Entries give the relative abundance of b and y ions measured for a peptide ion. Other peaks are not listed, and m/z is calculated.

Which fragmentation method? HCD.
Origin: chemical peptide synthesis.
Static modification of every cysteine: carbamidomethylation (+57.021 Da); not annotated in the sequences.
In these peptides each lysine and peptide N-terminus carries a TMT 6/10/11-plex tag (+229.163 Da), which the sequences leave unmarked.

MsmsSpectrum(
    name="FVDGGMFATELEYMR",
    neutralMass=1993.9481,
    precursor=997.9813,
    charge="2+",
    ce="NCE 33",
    mzs=[175.119, 377.239, 469.223, 476.307, 591.334, 705.377, 711.349, 836.417, 983.486, 1012.477, 1054.523, 1155.571, 1284.613, 1404.629, 1519.656, 1526.740, 1618.724],
    intensities=[37, 66, 26, 36, 100, 19, 30, 30, 16, 11, 14, 10, 18, 76, 35, 11, 31],
    assignment=["y1", "b1", "y3", "b2", "b3", "b5", "y5", "b6", "b7", "y8", "b8", "b9", "b10", "y12", "y13", "b12", "y14"]
)

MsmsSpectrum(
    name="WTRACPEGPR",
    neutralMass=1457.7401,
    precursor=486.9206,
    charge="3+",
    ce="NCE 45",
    mzs=[165.100, 175.119, 272.172, 329.193, 337.203, 372.721, 416.250, 452.737, 458.236, 517.297, 555.289, 565.784, 715.319, 786.356],
    intensities=[2, 100, 10, 44, 7, 3, 14, 13, 6, 7, 24, 10, 8, 12],
    assignment=["y3^2", "y1", "y2", "y3", "b3^2", "b4^2", "b1", "b5^2", "y4", "b2", "y5", "b7^2", "y6", "y7"]
)

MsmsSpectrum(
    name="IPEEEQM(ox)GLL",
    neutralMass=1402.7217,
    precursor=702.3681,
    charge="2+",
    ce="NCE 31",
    mzs=[132.102, 245.186, 302.207, 343.254, 440.307, 449.243, 569.350, 577.301, 698.392, 827.435, 955.493, 1061.482, 1102.529, 1159.550, 1272.634],
    intensities=[7, 14, 4, 100, 2, 5, 53, 2, 75, 74, 89, 4, 14, 61, 4],
    assignment=["y1", "y2", "y3", "b1", "b2", "y4", "b3", "y5", "b4", "b5", "b6", "y9", "b7", "b8", "b9"]
)

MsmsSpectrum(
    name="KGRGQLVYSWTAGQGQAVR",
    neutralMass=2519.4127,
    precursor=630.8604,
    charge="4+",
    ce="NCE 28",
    mzs=[175.119, 274.187, 345.224, 358.196, 393.714, 399.933, 444.238, 454.287, 473.283, 483.298, 530.305, 537.278, 545.324, 579.007, 599.395, 602.686, 621.693, 658.363, 664.379, 680.927, 683.386, 715.385, 724.443, 786.422, 817.483, 868.006, 887.469, 903.525, 932.036],
    intensities=[19, 7, 11, 7, 11, 7, 7, 15, 11, 37, 74, 4, 37, 56, 19, 19, 26, 26, 11, 22, 4, 100, 78, 74, 41, 30, 33, 11, 7],
    assignment=["y1", "y2", "y3", "y7^2", "y8^2", "b7^3", "y9^2", "b8^3", "y4", "b9^3", "y5", "y10^2", "b10^3", "b11^3", "b7^2", "b12^3", "b13^3", "y6", "b14^3", "b8^2", "b15^3", "y7", "b9^2", "y8", "b10^2", "b11^2", "y9", "b12^2", "b13^2"]
)

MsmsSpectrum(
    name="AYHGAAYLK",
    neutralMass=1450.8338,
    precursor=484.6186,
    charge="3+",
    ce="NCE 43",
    mzs=[301.168, 301.207, 329.679, 365.198, 376.276, 400.716, 464.271, 489.360, 601.330, 652.423, 658.351, 723.460, 729.388, 794.497, 800.425, 851.519],
    intensities=[91, 35, 98, 30, 56, 6, 100, 43, 5, 14, 5, 9, 5, 4, 3, 3],
    assignment=["b3^2", "b1", "b4^2", "b5^2", "y1", "b6^2", "b2", "y2", "b3", "y3", "b4", "y4", "b5", "y5", "b6", "y6"]
)

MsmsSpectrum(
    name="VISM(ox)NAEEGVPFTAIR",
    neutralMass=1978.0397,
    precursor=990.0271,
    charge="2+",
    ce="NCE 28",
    mzs=[175.119, 329.239, 442.323, 704.409, 860.499, 990.513, 1275.645],
    intensities=[1, 3, 2, 3, 1, 100, 1],
    assignment=["y1", "b1", "b2", "y6", "y8", "b7", "b10"]
)